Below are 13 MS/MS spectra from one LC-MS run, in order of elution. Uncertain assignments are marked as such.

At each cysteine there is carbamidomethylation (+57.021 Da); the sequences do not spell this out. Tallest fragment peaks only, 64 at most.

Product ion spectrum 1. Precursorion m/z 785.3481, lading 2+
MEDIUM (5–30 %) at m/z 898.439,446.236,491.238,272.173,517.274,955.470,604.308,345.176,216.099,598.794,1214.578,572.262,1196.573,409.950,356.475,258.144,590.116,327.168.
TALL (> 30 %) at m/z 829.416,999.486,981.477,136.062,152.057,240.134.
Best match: ASVSQTS[+79.9663]PQSASSPR
Probability: 0.98
Peak identities:
216.099	internal SQ
240.134	b3-H2O
258.144	b3
272.173	y2
327.168	b4-H2O
345.176	b4
446.236	y4
517.274	y5
604.308	y6
829.416	y8
898.439	y9-H3PO4
999.486	y10-H3PO4
1214.578	y12-H3PO4

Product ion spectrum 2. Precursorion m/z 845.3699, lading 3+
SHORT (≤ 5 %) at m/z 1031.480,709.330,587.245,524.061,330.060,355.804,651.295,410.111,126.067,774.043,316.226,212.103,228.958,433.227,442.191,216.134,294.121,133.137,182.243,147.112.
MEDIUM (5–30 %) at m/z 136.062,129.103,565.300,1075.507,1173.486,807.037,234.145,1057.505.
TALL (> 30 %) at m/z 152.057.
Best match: QNS[+79.9663]PAGNKENIKPNETS[+79.9663]PSFSK
Probability: 0.80
Lower-ranked matches: QNS[+79.9663]PAGNKENIKPNET[+79.9663]SPSFSK - 0.10
Peak identities, taking the likeliest candidate:
129.103	y1-H2O
147.112	y1
216.134	y2-H2O
234.145	y2
410.111	b3
565.300	y5
587.245	y10 2+
651.295	y11 2+
1075.507	y10-H3PO4
1173.486	y10

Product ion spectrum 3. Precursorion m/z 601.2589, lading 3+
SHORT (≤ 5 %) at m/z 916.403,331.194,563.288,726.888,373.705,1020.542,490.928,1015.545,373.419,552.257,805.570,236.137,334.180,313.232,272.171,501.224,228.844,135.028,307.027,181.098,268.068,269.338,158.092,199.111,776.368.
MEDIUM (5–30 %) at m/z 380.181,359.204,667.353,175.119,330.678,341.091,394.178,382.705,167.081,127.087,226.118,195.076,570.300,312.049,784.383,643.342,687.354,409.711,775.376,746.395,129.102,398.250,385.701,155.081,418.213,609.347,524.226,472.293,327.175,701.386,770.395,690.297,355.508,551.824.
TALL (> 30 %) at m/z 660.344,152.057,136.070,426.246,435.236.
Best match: RTS[+79.9663]VPS[+79.9663]PEQPQPYR
Probability: 0.60
Lower-ranked matches: RT[+79.9663]SVPS[+79.9663]PEQPQPYR - 0.35
Peak identities, taking the likeliest candidate:
158.092	y1-NH3
175.119	y1
327.175	b3-H3PO4
330.678	y5 2+
394.178	b7-H3PO4 2+
418.213	y3-NH3
426.246	b4-H3PO4
435.236	y3
524.226	b4
563.288	y4
660.344	y5
690.297	b6-H3PO4
916.403	b8-H3PO4

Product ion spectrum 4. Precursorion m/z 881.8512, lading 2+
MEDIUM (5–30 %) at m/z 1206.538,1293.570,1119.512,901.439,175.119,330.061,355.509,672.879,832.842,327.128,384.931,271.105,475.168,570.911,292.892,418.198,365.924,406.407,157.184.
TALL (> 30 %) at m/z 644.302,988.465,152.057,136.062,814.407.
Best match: S[+79.9663]NSTSSMSSGLPEQDR
Probability: 0.60
Lower-ranked matches: SNS[+79.9663]TSSMSSGLPEQDR - 0.30; SNST[+79.9663]SSMSSGLPEQDR - 0.05
Peak identities, taking the likeliest candidate:
175.119	y1
271.105	b3-H3PO4
418.198	y3
644.302	y5
814.407	y7
901.439	y8
988.465	y9
1119.512	y10
1206.538	y11
1293.570	y12

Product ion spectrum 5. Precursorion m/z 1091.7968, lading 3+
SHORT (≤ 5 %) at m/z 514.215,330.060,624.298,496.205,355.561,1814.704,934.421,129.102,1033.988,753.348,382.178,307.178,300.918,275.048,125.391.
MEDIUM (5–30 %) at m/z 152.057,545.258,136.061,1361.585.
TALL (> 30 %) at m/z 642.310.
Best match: ITETGAVKPTGECSGEQS[+79.9663]PDTNYEPPGEDK
Probability: 0.35
Lower-ranked matches: ITETGAVKPTGECS[+79.9663]GEQSPDTNYEPPGEDK - 0.10; ITET[+79.9663]GAVKPTGECSGEQSPDTNYEPPGEDK - 0.05; IT[+79.9663]ETGAVKPTGECSGEQSPDTNYEPPGEDK - 0.05; another sequence or form - 0.45
Peak identities, taking the likeliest candidate:
129.102	y1-H2O
496.205	internal PPGED
545.258	y5
624.298	y6-H2O
642.310	y6
753.348	y7-H2O
934.421	y8
1361.585	y12

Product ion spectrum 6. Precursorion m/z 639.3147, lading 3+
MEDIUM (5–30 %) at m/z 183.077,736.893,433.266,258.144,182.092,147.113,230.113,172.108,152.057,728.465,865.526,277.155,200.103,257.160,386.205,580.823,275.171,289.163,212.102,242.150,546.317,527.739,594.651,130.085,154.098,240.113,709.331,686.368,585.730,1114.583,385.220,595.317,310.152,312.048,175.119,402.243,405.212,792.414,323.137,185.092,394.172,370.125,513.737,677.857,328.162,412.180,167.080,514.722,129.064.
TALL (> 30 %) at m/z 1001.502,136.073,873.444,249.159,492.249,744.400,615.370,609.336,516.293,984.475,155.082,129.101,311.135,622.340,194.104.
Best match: QAQTQTS[+79.9663]PEHLVLQQK
Probability: 0.95
Peak identities:
129.101	y1-H2O
130.085	y1-NH3
147.113	y1
172.108	a2
182.092	b2-H2O
183.077	b2-NH3
200.103	b2
257.160	y2-H2O
258.144	y2-NH3
275.171	y2
310.152	b3-H2O
311.135	b3-NH3
328.162	b3
385.220	y3-H2O
386.205	y3-NH3
412.180	b4-NH3
433.266	y7 2+
546.317	y9 2+
580.823	y10-H3PO4 2+
585.730	b10-H2O 2+
728.465	y6
865.526	y7

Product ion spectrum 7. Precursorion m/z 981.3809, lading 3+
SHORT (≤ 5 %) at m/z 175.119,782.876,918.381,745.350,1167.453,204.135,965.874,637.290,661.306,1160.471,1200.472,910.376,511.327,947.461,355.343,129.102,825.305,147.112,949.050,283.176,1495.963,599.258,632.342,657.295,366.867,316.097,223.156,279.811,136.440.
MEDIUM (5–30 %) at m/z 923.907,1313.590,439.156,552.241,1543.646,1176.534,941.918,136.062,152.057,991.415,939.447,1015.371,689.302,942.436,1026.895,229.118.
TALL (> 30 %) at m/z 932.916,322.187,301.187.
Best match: GRLDSSEMDHS[+79.9663]ENEDYTMSS[+79.9663]PLPGK
Probability: 0.25
Lower-ranked matches: GRLDSSEMDHSENEDY[+79.9663]TMSS[+79.9663]PLPGK - 0.15; GRLDSSEMDHSENEDYTMS[+79.9663]S[+79.9663]PLPGK - 0.15; GRLDSSEMDHSENEDYT[+79.9663]MSS[+79.9663]PLPGK - 0.10; another sequence or form - 0.35
Peak identities, taking the likeliest candidate:
129.102	y1-H2O
147.112	y1
204.135	y2
283.176	y3-H2O
301.187	y3
511.327	y5
599.258	b11-H3PO4 2+
661.306	y6-NH3
745.350	b7
825.305	b14-H2O 2+
991.415	b9
1015.371	b17-NH3 2+

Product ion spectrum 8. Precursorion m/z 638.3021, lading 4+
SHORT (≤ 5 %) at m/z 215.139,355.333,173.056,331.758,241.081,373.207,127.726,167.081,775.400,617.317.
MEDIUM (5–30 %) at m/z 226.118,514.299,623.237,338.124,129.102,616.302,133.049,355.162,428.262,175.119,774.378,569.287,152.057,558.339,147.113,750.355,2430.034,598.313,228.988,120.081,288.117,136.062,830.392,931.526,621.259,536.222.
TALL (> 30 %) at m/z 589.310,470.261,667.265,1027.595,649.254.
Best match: RT[+79.9663]PTMPQEEAAACPPHILPPEK
Probability: 0.90
Peak identities:
129.102	y1-H2O
147.113	y1
338.124	b2
355.162	internal PQE
373.207	y3
470.261	y4
514.299	y9 2+
536.222	b4
558.339	internal PPHIL
569.287	b5-H3PO4
649.254	b5-H2O
667.265	b5
1027.595	y9

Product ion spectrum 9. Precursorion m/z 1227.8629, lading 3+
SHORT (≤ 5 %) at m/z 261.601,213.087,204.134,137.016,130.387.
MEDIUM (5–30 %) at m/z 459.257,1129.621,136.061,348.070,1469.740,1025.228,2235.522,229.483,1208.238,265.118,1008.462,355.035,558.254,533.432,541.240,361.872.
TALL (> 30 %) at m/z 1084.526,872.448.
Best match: YTLENKEEGS[+79.9663]LS[+79.9663]DTEADAVSGQLPDPTTNPSAGK
Probability: 0.15
Lower-ranked matches: YTLENKEEGSLS[+79.9663]DT[+79.9663]EADAVSGQLPDPTTNPSAGK - 0.10; YTLENKEEGS[+79.9663]LSDT[+79.9663]EADAVSGQLPDPTTNPSAGK - 0.10; YTLENKEEGSLS[+79.9663]DTEADAVS[+79.9663]GQLPDPTTNPSAGK - 0.05; another sequence or form - 0.60
Peak identities, taking the likeliest candidate:
204.134	y2
213.087	internal PD
265.118	b2
459.257	y5
872.448	y9
1084.526	y11
1469.740	y15

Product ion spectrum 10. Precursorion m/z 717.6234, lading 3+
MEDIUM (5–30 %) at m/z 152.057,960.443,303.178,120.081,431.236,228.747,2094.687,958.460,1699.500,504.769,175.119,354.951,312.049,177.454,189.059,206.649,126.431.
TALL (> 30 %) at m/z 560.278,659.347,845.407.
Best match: ASMS[+79.9663]EFLESEDGEVEQQR
Probability: 0.35
Lower-ranked matches: AS[+79.9663]MSEFLESEDGEVEQQR - 0.30; ASMSEFLES[+79.9663]EDGEVEQQR - 0.25
Peak identities, taking the likeliest candidate:
120.081	imm. F
175.119	y1
303.178	y2
431.236	y3
560.278	y4
659.347	y5
845.407	y7
960.443	y8

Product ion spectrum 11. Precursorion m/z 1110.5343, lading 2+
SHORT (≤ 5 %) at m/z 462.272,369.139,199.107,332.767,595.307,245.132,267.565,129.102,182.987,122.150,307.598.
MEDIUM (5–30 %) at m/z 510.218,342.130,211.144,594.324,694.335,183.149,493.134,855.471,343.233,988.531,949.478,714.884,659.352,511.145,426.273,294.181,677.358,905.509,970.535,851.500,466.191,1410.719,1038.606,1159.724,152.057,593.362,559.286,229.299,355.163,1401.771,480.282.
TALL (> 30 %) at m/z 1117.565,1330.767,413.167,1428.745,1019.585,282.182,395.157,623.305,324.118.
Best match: [+42.0106]-S[+79.9663]ETAPLAPTIPAPAEKT[+79.9663]PVK
Probability: 0.80
Lower-ranked matches: [+42.0106]-SET[+79.9663]APLAPTIPAPAEKT[+79.9663]PVK - 0.10
Peak identities, taking the likeliest candidate:
129.102	y1-H2O
183.149	internal PL-CO
199.107	internal PT
211.144	internal PL
282.182	internal APL
342.130	b3-H3PO4
343.233	y3
413.167	b4-H3PO4
426.273	y4-H3PO4
480.282	internal PLAPT
493.134	b4-H2O
510.218	b5-H3PO4
511.145	b4
559.286	y10 2+
594.324	internal PAPAEK
623.305	b6-H3PO4
694.335	b7-H3PO4
714.884	y13 2+
851.500	y8-H3PO4
855.471	y16 2+
949.478	y8
1019.585	y10-H3PO4
1117.565	y10
1330.767	y13-H3PO4
1410.719	y13-H2O
1428.745	y13

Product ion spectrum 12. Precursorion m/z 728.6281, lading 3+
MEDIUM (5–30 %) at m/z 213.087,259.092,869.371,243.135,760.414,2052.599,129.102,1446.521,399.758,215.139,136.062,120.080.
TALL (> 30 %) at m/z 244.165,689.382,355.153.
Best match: EELMS[+79.9663]S[+79.9663]DLEETAGSTSIPK
Probability: 0.45
Lower-ranked matches: EELMS[+79.9663]SDLEET[+79.9663]AGSTSIPK - 0.10; EELMSS[+79.9663]DLEET[+79.9663]AGSTSIPK - 0.05; another sequence or form - 0.40
Peak identities, taking the likeliest candidate:
129.102	y1-H2O
215.139	internal EL-CO
243.135	internal EL
244.165	y2
259.092	b2
689.382	y7
760.414	y8

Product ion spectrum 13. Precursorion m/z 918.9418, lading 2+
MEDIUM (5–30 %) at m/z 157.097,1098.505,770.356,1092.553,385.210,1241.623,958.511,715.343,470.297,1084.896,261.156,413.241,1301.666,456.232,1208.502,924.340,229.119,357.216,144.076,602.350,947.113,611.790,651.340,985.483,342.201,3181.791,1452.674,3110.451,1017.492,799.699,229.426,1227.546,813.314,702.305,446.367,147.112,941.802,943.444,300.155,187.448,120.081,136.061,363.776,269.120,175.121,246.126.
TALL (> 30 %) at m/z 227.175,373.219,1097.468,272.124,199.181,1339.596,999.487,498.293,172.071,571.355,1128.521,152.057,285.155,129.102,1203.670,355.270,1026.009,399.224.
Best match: GVDLLLEGVQGESS[+79.9663]PTR
Probability: 0.85
Lower-ranked matches: GVDLLLEGVQGES[+79.9663]SPTR - 0.15
Peak identities, taking the likeliest candidate:
129.102	a2
157.097	b2
175.121	y1
272.124	b3
285.155	internal GVQ
300.155	internal LEG
342.201	internal DLL
357.216	a4
373.219	y3
385.210	b4
399.224	internal LEGV
413.241	internal LLEG
470.297	a5
498.293	b5
715.343	y7-H3PO4
813.314	y7
924.340	y8-NH3
999.487	y10-H3PO4
1097.468	y10
1128.521	y11-H3PO4
1208.502	y11-H2O
1241.623	y12-H3PO4
1339.596	y12
1452.674	y13

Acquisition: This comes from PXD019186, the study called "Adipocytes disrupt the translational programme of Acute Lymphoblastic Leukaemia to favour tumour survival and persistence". This one is from Homo sapiens. Sample conditions: strain: Nalm-6; material: leukaemia cells isolated from co-culture; health: acute lymphoblastic leukaemia; medium: RPMI 1640 with 10% FBS; extract: phosphopeptides (TiO2 enrichment). Protease for the digest: trypsin. The data come from Q Exactive.